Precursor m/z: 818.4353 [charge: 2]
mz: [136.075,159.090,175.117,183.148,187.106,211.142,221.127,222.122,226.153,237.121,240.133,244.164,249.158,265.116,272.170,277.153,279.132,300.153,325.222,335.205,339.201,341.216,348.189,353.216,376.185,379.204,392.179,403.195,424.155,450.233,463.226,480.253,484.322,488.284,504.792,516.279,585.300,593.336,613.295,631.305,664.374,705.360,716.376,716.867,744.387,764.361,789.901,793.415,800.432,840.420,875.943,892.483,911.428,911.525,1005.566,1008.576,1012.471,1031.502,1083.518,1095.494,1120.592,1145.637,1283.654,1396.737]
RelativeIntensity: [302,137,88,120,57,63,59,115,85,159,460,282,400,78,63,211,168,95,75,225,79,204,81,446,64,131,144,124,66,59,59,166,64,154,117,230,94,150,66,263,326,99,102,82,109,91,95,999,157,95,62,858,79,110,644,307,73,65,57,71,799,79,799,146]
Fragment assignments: {"175.117": "y1 +R", "379.204": "y3 +GF", "480.253": "y4 +T", "593.336": "y5 +I", "664.374": "y6 +A", "793.415": "y7 +E", "892.483": "y8 +V", "1005.566": "y9 +L", "1120.592": "y10 +D", "1283.654": "y11 +Y", "1396.737": "y12 +I", "240.133": "b2 +[-17.0265]-QK", "353.216": "b3 +I", "516.279": "b4 +Y", "631.305": "b5 +D", "744.387": "b6 +L", "463.226": "y4-NH3", "222.122": "b2-H2O", "335.205": "b3-H2O", "613.295": "b5-H2O", "325.222": "a3", "488.284": "a4", "249.158": "internal IY-CO", "277.153": "internal IY", "300.153": "internal VEA", "392.179": "internal IYD", "136.075": "immonium Y"}
What it could be:
#1 [-17.0265]-QKIYDLVEAITGFR (confidence 99%)
Elemental formula: C76H118N18O22
Precursor error: -6.6 ppm
Matched intensity: 69%
Bond coverage: 11 of 13
Order not fixed by the main ion series: Q1-K2, G12-F13

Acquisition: The digesting enzyme was trypsin. For these measurements the instrument was Orbitrap Fusion Lumos and fragmentation was done by HCD.